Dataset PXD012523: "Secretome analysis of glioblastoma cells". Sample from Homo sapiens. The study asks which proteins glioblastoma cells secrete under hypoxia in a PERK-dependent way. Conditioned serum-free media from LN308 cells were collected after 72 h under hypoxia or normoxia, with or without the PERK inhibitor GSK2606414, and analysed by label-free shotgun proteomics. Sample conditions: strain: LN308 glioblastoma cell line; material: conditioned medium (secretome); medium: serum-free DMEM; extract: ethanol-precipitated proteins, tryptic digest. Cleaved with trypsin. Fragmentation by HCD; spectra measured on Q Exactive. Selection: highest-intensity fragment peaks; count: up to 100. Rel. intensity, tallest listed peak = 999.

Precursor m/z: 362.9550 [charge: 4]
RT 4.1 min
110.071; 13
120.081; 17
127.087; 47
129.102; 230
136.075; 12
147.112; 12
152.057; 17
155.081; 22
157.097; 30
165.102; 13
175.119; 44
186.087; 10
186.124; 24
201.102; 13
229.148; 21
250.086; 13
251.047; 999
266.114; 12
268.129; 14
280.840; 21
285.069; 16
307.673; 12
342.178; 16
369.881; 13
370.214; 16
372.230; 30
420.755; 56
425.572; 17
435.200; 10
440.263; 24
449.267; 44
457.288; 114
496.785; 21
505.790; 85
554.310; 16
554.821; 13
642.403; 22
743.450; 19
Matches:
1. GVQGPP[Oxidation]GPTGKPGKR, good, 90%
Formula: C62H105N21O19
Calculated mass: 1447.7896 Da
Error: +0.9 ppm
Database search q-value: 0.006
Source protein: Collagen alpha-1(XI) chain (COL11A1, P12107)
Residues: 565-579
Taxon: Homo sapiens
Neutral mass: 1447.791 Da
Order not fixed by the main ion series: G1-V2, Q3-G4, G10-K11, P12-K14
Peak annotations:
m/z 129.102: a2
m/z 157.097: b2
m/z 175.119: y1
m/z 229.148: y4^2+
m/z 268.129: b3-17
m/z 280.840: y8^3+
m/z 342.178: b4
m/z 369.881: y11^3+
m/z 370.214: y11^3+ isotope
m/z 372.230: y7^2+
m/z 420.755: y8^2+
m/z 440.263: y4-17
m/z 449.267: y9^2+
m/z 457.288: y4
m/z 496.785: y10-18^2+
m/z 505.790: y10^2+
m/z 642.403: y6
m/z 743.450: y7